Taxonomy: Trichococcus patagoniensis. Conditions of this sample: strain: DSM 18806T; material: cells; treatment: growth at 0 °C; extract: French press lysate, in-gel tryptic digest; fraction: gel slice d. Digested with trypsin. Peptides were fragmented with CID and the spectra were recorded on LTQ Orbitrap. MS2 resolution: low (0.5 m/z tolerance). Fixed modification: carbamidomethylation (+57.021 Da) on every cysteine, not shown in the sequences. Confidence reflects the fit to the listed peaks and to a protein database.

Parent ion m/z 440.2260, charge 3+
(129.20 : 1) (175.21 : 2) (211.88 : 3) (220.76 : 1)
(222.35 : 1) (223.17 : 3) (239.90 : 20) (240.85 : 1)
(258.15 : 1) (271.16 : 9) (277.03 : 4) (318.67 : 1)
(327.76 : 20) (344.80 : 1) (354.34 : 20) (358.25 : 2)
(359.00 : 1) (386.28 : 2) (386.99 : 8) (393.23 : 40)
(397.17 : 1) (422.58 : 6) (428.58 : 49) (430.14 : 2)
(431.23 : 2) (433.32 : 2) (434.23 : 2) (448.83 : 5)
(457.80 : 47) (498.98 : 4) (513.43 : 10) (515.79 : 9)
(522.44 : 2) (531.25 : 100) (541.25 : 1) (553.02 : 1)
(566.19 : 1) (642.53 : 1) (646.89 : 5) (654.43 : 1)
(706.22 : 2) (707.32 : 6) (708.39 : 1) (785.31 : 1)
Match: EQFEMLTHKR (prob. 99%)
Chemical formula: C57H91N17O17S
Precursor mass error: +4.7 ppm
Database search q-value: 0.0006
Protein match: Small ribosomal subunit protein uS10 (rpsJ, A0A2T5IPA1)
Marked peaks:
  175.21 y1
  271.16 y4^2
  327.76 y5^2
  393.23 y6^2
  457.80 y7^2
  531.25 y8^2
  448.83 y7-18^2
  239.90 b2-18
  386.99 b3-18